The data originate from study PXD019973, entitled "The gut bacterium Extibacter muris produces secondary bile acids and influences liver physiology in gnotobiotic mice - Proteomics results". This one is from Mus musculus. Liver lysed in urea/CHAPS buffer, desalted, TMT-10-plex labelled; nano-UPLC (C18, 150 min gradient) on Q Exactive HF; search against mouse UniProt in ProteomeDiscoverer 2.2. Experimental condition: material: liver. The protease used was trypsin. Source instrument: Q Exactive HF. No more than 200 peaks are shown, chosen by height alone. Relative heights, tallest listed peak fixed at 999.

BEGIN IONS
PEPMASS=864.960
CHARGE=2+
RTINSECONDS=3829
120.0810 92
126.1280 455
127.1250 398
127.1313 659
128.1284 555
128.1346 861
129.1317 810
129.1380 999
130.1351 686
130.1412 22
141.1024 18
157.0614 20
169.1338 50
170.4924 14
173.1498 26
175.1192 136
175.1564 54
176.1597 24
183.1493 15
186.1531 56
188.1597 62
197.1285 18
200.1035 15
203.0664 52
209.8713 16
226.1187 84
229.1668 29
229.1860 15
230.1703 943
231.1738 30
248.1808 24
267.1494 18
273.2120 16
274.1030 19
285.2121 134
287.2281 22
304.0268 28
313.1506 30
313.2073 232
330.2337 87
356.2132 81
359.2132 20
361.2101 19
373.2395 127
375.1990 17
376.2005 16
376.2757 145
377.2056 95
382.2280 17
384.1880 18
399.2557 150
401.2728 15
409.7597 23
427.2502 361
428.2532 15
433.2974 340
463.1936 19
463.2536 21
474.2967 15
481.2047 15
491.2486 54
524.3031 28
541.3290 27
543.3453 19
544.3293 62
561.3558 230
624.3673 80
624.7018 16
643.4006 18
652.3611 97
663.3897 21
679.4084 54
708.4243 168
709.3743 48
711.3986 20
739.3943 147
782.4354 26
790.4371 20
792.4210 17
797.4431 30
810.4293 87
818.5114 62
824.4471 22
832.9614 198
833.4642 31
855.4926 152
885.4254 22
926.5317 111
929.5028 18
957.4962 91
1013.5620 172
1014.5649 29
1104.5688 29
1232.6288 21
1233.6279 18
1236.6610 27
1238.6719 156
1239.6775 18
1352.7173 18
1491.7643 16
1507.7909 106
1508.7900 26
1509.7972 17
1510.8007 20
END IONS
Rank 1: (tmt)-M(ox)NPQSAFFQGK(tmt) (confidence 0.99)
Molecular formula: C72[13C]8H123N17[15N]2O21S | Bonds covered: 9 of 10 | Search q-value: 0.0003 | Source protein: Sterol carrier protein 2 (Scp2, P32020) | Location: 512-522 | Organism: Mus musculus | Precursor neutral mass: 1727.905 Da | Order not fixed by the main ion series: P3-Q4
Fragment ions: immonium F 120.0810, reporter 126.1280, reporter 127.1250, reporter 127.1313, reporter 128.1284, reporter 128.1346, reporter 129.1317, reporter 129.1380, reporter 130.1351, reporter 130.1412, tag ion 230.1703, tag ion isotope 231.1738, PQS internal 313.1506, y1 376.2757, b1 377.2056, PQSA internal 384.1880, b2-CH4SO 427.2502, b2-CH4SO isotope 428.2532, y2 433.2974, a2 463.2536, b2 491.2486, b3-CH4SO 524.3031, y3-H2O 543.3453, y3-NH3 544.3293, y3 561.3558, b4-CH4SO 652.3611, y4 708.4243, b5-CH4SO 739.3943, b6-CH4SO 810.4293, parent-CH4SO++ 832.9614, parent-CH4SO++ isotope 833.4642, y5 855.4926, y6 926.5317, b7-CH4SO 957.4962, y7 1013.5620, y7 isotope 1014.5649, b8-CH4SO 1104.5688, b9-CH4SO 1232.6288, b9-CH4SO isotope 1233.6279, y9 1238.6719, y9 isotope 1239.6775, y10 1352.7173